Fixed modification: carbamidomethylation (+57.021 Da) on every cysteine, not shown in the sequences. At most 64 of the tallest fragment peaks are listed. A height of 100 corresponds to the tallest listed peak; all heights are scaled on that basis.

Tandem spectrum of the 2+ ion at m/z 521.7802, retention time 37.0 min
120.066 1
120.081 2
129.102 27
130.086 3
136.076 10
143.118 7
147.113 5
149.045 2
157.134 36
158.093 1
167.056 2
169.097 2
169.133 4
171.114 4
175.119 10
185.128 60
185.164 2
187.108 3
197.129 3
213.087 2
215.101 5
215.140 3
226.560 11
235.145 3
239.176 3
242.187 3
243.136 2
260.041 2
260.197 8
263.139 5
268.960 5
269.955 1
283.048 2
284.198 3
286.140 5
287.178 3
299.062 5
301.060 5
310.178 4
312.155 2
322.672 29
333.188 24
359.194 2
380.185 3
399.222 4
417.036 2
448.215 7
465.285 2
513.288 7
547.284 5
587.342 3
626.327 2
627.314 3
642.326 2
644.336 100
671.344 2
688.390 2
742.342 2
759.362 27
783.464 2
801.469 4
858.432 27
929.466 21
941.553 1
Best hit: IAVDPVDGTR (99%)
Formula: C44H75N13O16; Theoretical neutral mass: 1041.5455 Da; Precursor error: +0.4 ppm; Intensity explained: 73%; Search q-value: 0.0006; Measured neutral mass: 1041.546 Da; Termini: one end was not made by the enzyme; Order not shown by the fragments: G8-T9
Assignments:
120.066 1 ?
120.081 2 ?
129.102 27 ?
130.086 3 ?
136.076 10 ?
143.118 7 int(AV-CO)
147.113 5 ?
149.045 2 ?
157.134 36 a2
158.093 1 y1-NH3
167.056 2 ?
169.097 2 ?
169.133 4 int(PV-CO)
171.114 4 int(AV)
175.119 10 y1
185.128 60 b2
185.164 2 ?
187.108 3 int(VD-CO)
197.129 3 int(PV)
213.087 2 int(DP)
215.101 5 int(VD)
215.140 3 ?
226.560 11 ?
235.145 3 ?
239.176 3 ?
242.187 3 ?
243.136 2 ?
260.041 2 ?
260.197 8 ?
263.139 5 ?
268.960 5 ?
269.955 1 ?
283.048 2 ?
284.198 3 b3
286.140 5 int(AVD)
287.178 3 ?
299.062 5 ?
301.060 5 ?
310.178 4 ?
312.155 2 int(VDP)
322.672 29 y6++
333.188 24 y3
359.194 2 ?
380.185 3 y7++
399.222 4 b4
417.036 2 ?
448.215 7 y4
465.285 2 ?
513.288 7 ?
547.284 5 y5
587.342 3 ?
626.327 2 y6-H2O
627.314 3 y6-NH3
642.326 2 ?
644.336 100 y6
671.344 2 ?
688.390 2 ?
742.342 2 y7-NH3
759.362 27 y7
783.464 2 ?
801.469 4 ?
858.432 27 y8
929.466 21 y9
941.553 1 ?

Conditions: The sample analysed here came from Fervidobacterium pennivorans DSM 9078. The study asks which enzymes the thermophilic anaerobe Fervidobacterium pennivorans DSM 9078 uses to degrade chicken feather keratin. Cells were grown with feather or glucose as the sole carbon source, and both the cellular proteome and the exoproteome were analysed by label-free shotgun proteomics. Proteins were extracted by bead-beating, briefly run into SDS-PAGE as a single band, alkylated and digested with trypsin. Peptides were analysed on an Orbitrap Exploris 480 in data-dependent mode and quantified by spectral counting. Experimental condition: strain: DSM 9078; genome: CP003260. Proteins were proteolysed with trypsin. The instrument used was Orbitrap Exploris 480.